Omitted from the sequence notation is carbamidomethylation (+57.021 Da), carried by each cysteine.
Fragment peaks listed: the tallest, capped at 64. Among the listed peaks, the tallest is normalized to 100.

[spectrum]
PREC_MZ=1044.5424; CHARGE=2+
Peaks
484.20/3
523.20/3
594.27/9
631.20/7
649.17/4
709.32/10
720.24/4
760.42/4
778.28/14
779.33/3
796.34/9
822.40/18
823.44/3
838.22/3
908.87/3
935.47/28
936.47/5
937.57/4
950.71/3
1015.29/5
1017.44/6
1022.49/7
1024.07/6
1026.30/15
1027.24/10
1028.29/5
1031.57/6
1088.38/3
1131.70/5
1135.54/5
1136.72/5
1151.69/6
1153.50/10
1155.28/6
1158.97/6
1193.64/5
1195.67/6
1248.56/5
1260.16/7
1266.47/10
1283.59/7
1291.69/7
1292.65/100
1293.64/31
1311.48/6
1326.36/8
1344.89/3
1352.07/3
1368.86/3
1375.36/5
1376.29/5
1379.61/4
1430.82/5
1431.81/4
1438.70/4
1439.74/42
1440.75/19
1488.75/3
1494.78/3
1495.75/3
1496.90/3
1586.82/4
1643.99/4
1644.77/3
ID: TLDDGFFPFIILDAINDR(+6)
Estimated confidence: 99%
Precursor error: +1.5 ppm | Source protein: YLP motif-containing protein 1 (YLPM1, P49750) | Residues: 1920-1937 | Precursor neutral mass: 2087.070 Da
Interpreted peaks: 523.20 is y4; 594.27 is y5; 709.32 is y6; 822.40 is y7; 935.47 is y8; 1195.67 is y10; 1292.65 is y11; 1439.74 is y12; 1586.82 is y13; 1643.99 is y14; 649.17 is b6; 796.34 is b7; 1153.50 is b10; 1266.47 is b11; 1379.61 is b12; 1494.78 is b13; 1031.57 is y9-NH3; 484.20 is b5-H2O; 631.20 is b6-H2O; 778.28 is b7-H2O; 1022.49 is b9-H2O; 1135.54 is b10-H2O; 1248.56 is b11-H2O; 779.33 is b7-H2O isotope; 823.44 is y7 isotope; 936.47 is y8 isotope; 1293.64 is y11 isotope; 1440.75 is y12 isotope; 1495.75 is b13 isotope

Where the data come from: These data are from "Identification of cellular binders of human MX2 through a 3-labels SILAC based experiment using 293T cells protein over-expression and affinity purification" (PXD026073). The sample comes from Homo sapiens. The sample: strain: 293T; material: cell lysate; extract: streptavidin affinity purification. Digestion enzyme: trypsin. Acquisition instrument: LTQ Orbitrap Velos. The fragment scans are low resolution (about ±0.5 m/z).